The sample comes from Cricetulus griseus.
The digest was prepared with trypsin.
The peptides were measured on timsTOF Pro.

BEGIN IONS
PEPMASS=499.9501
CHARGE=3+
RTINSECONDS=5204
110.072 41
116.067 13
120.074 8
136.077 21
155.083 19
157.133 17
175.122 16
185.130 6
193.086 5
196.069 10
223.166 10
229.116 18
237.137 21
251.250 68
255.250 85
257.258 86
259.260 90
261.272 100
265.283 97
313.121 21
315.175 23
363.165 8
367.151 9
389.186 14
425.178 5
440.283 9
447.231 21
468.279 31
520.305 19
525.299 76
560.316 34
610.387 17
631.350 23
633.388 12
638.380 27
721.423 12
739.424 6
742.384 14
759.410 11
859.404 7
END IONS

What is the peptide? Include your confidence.
1. (tmtpro)-YGLTQAIASNR: 0.99

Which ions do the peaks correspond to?
y1 175.122, y4 447.231, y5 560.316, y6 631.350, y7 759.410, b1 468.279, b2 525.299, b3 638.380, b4 739.424, y7-NH3 742.384, b4-H2O 721.423, a1 440.283, a3 610.387, imm. Y 136.077

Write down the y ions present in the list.
y1, y4, y5, y6 and y7.

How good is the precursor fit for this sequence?
Referenced to the computed m/z of 499.9497, the error is +0.9 ppm.

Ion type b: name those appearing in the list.
b1, b2, b3 and b4.

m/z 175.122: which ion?
m/z 175.122 is assigned as y1, that is, the last residue (R), charge 1+.